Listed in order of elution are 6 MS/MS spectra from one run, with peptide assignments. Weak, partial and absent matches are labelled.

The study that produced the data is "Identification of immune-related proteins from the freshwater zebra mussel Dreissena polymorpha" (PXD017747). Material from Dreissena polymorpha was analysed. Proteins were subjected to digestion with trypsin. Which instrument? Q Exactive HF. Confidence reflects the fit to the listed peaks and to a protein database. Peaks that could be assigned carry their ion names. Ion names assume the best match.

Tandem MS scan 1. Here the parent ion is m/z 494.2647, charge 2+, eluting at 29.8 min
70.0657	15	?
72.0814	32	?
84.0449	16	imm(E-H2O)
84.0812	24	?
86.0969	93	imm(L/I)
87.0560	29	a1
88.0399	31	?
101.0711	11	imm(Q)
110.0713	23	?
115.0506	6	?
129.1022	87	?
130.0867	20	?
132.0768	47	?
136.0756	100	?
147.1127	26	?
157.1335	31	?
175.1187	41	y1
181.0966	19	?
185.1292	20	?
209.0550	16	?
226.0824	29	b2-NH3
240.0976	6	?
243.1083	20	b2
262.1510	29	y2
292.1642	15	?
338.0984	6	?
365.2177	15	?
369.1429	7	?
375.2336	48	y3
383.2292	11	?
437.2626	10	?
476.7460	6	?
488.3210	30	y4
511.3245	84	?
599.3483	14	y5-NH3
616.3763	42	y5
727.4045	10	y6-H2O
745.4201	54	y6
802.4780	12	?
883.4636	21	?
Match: NQEQILSR
Posterior probability: 0.98
Other possibilities: none close

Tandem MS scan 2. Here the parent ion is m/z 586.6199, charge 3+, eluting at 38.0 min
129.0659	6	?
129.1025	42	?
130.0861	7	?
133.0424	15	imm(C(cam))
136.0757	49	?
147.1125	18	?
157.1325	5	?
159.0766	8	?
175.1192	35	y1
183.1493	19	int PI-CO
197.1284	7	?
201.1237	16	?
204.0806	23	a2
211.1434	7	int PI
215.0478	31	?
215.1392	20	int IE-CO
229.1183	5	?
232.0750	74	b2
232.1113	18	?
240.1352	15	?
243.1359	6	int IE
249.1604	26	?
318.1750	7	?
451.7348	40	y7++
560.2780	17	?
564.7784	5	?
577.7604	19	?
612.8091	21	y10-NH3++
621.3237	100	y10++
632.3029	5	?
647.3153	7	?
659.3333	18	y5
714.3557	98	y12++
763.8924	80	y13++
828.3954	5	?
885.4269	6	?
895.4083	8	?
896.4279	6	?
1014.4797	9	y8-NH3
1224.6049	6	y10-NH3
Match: AC[Carbamidomethyl]VGEPIESRPC[Carbamidomethyl]LNR
Posterior probability: 0.90
Other possibilities: none close

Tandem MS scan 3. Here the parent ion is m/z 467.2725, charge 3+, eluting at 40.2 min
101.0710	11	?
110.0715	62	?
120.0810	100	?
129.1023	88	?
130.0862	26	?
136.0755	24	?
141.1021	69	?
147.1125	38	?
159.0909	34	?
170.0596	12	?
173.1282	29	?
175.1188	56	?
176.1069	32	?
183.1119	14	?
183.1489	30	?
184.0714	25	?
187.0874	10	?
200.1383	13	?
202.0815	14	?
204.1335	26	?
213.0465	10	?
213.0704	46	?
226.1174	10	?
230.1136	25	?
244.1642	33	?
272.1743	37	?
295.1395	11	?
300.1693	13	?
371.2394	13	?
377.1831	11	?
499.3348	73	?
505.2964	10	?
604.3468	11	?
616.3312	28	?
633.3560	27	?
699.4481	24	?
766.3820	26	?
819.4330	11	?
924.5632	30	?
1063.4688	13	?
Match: no confident match

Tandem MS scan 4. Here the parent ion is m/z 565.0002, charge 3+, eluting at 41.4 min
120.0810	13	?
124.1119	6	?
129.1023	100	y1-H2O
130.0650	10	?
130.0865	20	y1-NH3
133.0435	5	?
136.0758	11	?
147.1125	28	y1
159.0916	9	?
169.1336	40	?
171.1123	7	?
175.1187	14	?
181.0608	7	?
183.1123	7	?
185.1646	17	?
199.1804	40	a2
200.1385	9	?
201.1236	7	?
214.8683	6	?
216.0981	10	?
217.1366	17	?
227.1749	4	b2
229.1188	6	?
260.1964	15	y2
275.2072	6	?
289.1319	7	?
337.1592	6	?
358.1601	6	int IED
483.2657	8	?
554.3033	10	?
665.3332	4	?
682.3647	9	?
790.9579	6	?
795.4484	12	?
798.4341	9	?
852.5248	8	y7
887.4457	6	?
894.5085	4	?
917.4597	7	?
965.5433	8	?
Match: IIEDELKHKDIVLK
Posterior probability: 0.75
Other possibilities: none close

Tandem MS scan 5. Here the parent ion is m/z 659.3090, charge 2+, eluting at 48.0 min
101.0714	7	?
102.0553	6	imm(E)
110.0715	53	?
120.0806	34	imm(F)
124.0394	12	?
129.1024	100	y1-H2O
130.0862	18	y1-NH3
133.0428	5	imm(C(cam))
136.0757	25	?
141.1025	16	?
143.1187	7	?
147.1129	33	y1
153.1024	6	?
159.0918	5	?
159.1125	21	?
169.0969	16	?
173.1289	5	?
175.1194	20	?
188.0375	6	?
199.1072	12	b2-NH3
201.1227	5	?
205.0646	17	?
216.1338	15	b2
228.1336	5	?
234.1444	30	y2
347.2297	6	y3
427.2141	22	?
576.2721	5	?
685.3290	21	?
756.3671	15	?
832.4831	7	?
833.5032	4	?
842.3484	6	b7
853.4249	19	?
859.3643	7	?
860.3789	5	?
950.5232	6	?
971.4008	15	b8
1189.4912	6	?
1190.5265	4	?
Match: KSDGC[Carbamidomethyl]FFEISK
Posterior probability: 0.80
Other possibilities: none close

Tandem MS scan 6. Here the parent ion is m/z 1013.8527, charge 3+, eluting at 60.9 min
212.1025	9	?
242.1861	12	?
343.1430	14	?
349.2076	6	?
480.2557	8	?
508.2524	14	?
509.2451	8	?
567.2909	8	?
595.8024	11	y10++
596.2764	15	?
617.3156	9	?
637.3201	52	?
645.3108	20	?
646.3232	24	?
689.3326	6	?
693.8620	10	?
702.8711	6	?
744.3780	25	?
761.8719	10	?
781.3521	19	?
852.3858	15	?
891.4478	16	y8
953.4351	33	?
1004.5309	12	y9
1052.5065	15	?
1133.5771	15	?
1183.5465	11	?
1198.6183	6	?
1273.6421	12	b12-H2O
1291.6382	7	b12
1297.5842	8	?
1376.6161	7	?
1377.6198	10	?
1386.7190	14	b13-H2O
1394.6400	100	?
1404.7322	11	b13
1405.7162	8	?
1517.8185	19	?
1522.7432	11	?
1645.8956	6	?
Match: C[Carbamidomethyl]ALVVSAAFC[Carbamidomethyl]VLIGPYQWLKGSTIDDR
Posterior probability: 0.60
Other possibilities: none close